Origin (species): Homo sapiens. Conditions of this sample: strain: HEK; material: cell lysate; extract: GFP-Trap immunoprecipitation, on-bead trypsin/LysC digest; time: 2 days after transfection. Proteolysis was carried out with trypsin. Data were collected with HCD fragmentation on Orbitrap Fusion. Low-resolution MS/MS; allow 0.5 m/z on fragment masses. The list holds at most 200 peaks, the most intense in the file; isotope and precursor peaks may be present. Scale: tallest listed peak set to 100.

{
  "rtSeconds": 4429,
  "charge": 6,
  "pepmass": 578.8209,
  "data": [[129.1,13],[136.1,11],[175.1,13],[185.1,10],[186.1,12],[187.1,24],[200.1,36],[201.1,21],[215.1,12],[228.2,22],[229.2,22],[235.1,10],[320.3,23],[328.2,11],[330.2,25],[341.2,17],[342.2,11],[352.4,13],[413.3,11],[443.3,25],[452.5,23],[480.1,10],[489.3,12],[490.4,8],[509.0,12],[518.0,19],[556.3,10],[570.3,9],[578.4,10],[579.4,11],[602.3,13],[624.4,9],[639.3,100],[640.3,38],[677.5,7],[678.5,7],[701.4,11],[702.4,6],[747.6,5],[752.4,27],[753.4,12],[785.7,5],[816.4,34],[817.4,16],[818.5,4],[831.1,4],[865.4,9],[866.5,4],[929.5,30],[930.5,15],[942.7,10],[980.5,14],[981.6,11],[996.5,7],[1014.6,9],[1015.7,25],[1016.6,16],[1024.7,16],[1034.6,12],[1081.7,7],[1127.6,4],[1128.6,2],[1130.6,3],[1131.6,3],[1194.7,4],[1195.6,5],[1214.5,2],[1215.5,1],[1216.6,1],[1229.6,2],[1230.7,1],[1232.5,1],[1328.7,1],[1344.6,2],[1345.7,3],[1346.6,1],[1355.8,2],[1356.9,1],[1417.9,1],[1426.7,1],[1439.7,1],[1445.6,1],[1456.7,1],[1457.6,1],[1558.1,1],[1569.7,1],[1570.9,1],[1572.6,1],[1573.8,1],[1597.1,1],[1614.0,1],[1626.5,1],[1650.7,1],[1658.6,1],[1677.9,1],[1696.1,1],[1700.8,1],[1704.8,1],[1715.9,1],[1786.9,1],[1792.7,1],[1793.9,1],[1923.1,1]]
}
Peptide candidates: {"KKPHIVISMPQDFRPVSSIIDVDILPETHR": "90%"}
Theoretical neutral mass: 3466.8759 Da | Explained intensity: 48% | Bond coverage: 15 of 29 | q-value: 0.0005 | Source protein: Partitioning defective 6 homolog beta (PARD6B, Q9BYG5) | Taxon: Homo sapiens | Neutral mass: 3466.882 Da | Stretches of unproven order: P3-V6, Q11-S18, P26-E27, T28-H29
Ions assigned:
ion	m/z
b2++	129.1
y1	175.1
y5++	320.3
b6++	352.4
y3	413.3
b8++	452.5
b9++	518.0
y5	639.3
y5 13C	640.3
y6	752.4
y6 13C	753.4
b7	816.4
b7 13C	817.4
y7	865.4
y7 13C	866.5
b16-NH3++	929.5
y8	980.5
y8 13C	981.6
b18-H2O++	1015.7
b18++	1024.7
b9	1034.6
b10	1131.6
y10	1194.7
b21++	1195.6